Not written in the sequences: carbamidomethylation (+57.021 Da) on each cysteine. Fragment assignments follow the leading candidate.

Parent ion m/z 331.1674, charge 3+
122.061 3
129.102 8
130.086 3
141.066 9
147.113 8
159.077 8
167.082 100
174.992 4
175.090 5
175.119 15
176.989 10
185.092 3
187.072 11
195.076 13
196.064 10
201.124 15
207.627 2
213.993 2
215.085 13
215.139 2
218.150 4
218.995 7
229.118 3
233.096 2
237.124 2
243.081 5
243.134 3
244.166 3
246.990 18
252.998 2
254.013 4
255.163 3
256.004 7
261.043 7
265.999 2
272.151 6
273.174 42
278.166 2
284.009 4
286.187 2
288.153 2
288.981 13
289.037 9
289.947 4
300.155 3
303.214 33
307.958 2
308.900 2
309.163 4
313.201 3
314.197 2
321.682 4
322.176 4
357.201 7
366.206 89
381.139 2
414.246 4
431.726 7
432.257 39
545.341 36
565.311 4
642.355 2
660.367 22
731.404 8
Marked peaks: {"y_1 +R": 175.12, "y_2 +K": 303.21, "y_3 +E": 432.26, "y_4 +L": 545.34, "y_4++": 273.17, "y_5 +D": 660.37, "y_6 +A": 731.40, "y_6++": 366.21, "y_7++ +M": 431.73, "y_7+++": 288.15, "y_2-NH3": 286.19, "y_3-H2O": 414.25, "y_3-H2O++": 207.63, "y_5-H2O": 642.36, "y_5-H2O++": 321.68, "y_5-NH3++": 322.18, "y_6-H2O++": 357.20, "b_2-H2O": 243.08, "a_2": 233.10, "internal AD-CO": 159.08, "internal AD": 187.07, "internal DL-CO": 201.12, "internal LE-CO": 215.14, "internal DL": 229.12, "internal LE": 243.13, "internal ADL": 300.16}
First choice: EMADLEKR
Reliability: very high
Matched intensity: 55%
From protein: COMM domain-containing protein 5 (COMMD5, Q9GZQ3)
Residues whose order the peaks leave open: none

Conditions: Species: Homo sapiens. Protein cleavage by trypsin. Peptides were fragmented with HCD.